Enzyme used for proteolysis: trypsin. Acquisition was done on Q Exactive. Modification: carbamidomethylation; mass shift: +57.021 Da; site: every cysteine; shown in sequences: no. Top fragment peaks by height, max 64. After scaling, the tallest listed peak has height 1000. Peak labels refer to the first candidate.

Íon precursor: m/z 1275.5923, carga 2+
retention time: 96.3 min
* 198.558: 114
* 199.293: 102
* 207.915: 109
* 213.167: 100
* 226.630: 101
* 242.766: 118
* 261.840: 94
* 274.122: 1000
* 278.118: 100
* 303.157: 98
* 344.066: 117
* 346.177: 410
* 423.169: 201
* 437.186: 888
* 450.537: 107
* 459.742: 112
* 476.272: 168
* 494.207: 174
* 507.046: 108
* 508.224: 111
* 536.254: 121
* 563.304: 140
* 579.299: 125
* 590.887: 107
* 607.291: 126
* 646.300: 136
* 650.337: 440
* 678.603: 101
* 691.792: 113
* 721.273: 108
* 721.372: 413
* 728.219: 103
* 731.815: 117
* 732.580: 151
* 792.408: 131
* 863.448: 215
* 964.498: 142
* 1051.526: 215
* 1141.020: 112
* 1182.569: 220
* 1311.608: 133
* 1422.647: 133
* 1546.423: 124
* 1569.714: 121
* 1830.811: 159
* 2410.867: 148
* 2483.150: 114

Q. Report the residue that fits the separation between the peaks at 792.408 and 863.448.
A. It works out to 71.040, which fits alanine (A) (residue mass 71.037).

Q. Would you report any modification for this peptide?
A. Nope.

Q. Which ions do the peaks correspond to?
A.
476.272,y4
563.304,y5 +S
650.337,y6 +S
721.372,y7 +A
792.408,y8 +A
863.448,y9 +A
964.498,y10 +T
1051.526,y11 +S
1182.569,y12 +M
1311.608,y13 +E
1830.811,y17
274.122,b2 +LC
437.186,b3 +Y
536.254,b4 +V
607.291,b5 +A
1422.647,y14-NH3
579.299,a5
423.169,internal-CYV
494.207,internal-CYVA

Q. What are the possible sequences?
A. LCYVALDFEQEMSTAAASSSLEK, 99%